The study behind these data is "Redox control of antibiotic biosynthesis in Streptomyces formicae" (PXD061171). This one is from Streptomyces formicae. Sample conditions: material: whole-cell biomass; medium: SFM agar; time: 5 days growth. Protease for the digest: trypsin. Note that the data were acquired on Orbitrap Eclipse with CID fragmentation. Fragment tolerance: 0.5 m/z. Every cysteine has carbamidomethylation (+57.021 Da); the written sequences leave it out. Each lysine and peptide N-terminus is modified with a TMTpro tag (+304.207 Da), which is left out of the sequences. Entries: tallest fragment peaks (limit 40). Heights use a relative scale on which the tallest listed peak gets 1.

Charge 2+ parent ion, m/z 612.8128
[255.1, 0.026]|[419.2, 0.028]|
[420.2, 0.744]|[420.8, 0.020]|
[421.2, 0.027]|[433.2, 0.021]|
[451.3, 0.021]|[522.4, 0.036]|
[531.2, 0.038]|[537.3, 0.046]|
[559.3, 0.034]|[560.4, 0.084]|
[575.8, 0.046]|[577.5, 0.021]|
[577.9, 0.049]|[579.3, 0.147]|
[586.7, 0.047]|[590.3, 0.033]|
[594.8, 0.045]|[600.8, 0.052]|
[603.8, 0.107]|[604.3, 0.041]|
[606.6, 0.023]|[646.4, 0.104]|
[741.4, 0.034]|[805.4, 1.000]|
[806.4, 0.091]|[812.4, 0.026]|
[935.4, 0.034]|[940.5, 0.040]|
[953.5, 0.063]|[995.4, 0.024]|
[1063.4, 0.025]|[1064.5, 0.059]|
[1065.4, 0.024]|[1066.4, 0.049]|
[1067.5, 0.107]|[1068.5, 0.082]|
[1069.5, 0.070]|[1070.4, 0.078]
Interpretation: DPEGSYPR, almost certain, 99%
Backbone bonds with an ion: 4 of 7 | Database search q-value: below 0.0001 | Order not shown by the fragments: P2-E3, S5-Y6, P7-R8
Assignments:
[255.1, 0.026] <y2-NH3>|[419.2, 0.028] <?>|
[420.2, 0.744] <b1>|[420.8, 0.020] <?>|
[421.2, 0.027] <?>|[433.2, 0.021] <?>|
[451.3, 0.021] <?>|[522.4, 0.036] <y4>|
[531.2, 0.038] <?>|[537.3, 0.046] <?>|
[559.3, 0.034] <?>|[560.4, 0.084] <?>|
[575.8, 0.046] <?>|[577.5, 0.021] <?>|
[577.9, 0.049] <?>|[579.3, 0.147] <y5>|
[586.7, 0.047] <?>|[590.3, 0.033] <?>|
[594.8, 0.045] <?>|[600.8, 0.052] <?>|
[603.8, 0.107] <parent-H2O 2+>|[604.3, 0.041] <?>|
[606.6, 0.023] <?>|[646.4, 0.104] <b3>|
[741.4, 0.034] <?>|[805.4, 1.000] <y7>|
[806.4, 0.091] <y7 iso1>|[812.4, 0.026] <?>|
[935.4, 0.034] <b6-H2O>|[940.5, 0.040] <?>|
[953.5, 0.063] <b6>|[995.4, 0.024] <?>|
[1063.4, 0.025] <?>|[1064.5, 0.059] <?>|
[1065.4, 0.024] <?>|[1066.4, 0.049] <?>|
[1067.5, 0.107] <?>|[1068.5, 0.082] <?>|
[1069.5, 0.070] <?>|[1070.4, 0.078] <?>